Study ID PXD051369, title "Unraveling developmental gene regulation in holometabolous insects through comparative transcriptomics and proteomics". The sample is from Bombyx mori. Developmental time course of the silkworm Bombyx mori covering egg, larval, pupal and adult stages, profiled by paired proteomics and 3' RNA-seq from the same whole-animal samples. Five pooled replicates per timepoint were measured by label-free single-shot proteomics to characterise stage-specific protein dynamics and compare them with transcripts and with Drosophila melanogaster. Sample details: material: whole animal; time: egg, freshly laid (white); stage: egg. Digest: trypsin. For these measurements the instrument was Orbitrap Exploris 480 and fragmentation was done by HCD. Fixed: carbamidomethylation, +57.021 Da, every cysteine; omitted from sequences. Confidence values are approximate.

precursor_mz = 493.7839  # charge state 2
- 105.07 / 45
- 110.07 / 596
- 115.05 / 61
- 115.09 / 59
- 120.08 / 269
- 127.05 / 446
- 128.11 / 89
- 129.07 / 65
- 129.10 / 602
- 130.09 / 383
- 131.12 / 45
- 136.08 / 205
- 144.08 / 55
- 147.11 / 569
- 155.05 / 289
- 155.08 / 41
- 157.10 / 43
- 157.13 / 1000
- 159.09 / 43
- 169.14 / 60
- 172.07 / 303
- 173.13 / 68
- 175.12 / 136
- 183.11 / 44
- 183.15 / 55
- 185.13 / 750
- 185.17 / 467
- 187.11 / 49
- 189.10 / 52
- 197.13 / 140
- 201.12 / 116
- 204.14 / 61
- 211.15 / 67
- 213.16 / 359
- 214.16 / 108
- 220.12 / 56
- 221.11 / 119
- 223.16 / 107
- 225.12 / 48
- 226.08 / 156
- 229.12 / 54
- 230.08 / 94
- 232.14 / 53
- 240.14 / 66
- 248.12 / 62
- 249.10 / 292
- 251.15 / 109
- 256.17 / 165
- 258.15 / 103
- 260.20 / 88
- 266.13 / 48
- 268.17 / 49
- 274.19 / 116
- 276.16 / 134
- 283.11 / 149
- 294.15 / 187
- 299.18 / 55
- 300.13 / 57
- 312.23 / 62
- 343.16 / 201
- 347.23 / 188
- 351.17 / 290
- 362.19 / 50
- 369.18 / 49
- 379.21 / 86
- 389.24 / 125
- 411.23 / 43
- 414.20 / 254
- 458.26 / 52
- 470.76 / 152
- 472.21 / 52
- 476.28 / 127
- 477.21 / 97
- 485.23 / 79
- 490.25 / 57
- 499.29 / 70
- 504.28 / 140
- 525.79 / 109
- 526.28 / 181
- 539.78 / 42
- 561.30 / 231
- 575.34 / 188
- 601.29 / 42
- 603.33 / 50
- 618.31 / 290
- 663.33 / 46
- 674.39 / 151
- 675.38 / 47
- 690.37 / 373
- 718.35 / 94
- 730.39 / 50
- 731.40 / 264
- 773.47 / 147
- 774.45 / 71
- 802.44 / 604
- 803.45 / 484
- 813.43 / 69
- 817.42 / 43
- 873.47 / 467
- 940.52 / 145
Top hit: LAALNDIEK (99%)
Modified residues: none
Mass error: +8.9 ppm
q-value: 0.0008
From protein: Transaldolase (Q1HPK3)
Species: Bombyx mori
Precursor neutral mass: 985.553 Da
Order taken from the database: N5-D6
Fragment annotation:
157.13,a2
185.13,b2
802.44,y7
129.10,y1-H2O
147.11,y1
873.47,y8
130.09,y1-NH3
618.31,y5
731.40,y6
414.20,internal ALND
343.16,internal LND
256.17,b3
276.16,y2
389.24,y3
258.15,y2-H2O
299.18,internal ALN
472.21,internal NDIE
601.29,y5-NH3